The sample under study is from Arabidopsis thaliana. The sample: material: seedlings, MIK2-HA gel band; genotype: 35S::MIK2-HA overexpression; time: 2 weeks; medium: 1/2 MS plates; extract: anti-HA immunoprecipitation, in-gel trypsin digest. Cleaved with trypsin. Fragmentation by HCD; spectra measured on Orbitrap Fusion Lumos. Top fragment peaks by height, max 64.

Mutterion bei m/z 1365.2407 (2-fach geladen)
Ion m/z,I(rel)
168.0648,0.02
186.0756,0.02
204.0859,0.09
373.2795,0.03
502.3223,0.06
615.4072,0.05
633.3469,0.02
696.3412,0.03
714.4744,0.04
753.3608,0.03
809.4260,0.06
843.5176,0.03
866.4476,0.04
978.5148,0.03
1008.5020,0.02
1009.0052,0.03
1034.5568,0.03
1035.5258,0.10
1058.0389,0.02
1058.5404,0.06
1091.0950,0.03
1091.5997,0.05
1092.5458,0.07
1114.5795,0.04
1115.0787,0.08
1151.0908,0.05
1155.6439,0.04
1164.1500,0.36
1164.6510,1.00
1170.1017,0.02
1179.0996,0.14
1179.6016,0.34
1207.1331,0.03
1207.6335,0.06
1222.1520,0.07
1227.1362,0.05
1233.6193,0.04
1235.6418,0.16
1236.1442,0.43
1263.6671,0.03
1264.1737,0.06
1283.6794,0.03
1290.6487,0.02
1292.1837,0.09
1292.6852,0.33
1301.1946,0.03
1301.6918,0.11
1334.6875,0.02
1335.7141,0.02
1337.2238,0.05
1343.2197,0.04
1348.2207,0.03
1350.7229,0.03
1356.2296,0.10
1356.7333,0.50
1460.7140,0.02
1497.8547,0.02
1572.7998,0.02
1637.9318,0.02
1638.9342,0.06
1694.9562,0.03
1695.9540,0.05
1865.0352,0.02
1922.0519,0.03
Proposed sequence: SISDHRLPEPTPEIK(+57.02)EEVLEILK (tentative, 40%) / SISDHRLPEPTPEIKE(+57.02)EVLEILK (doubtful, 30%)
Annotated peaks (first sequence):
373.2795,y3
502.3223,y4
615.4072,y5
696.3412,b6
714.4744,y6
809.4260,b7
843.5176,y7
1008.5020,b17^2
1009.0052,b17^2 isotope
1035.5258,b9
1058.0389,b18^2
1114.5795,b19^2
1115.0787,b19^2 isotope
1155.6439,y19-17^2
1164.1500,y19^2
1170.1017,b20-18^2
1179.0996,b20^2
1179.6016,b20^2 isotope
1227.1362,b21-17^2
1233.6193,b11
1235.6418,b21^2
1236.1442,b21^2 isotope
1283.6794,b22-17^2
1292.1837,b22^2
1356.2296,prec-18^2
1356.7333,prec-17^2
1572.7998,b14
1694.9562,y14
1695.9540,y14 isotope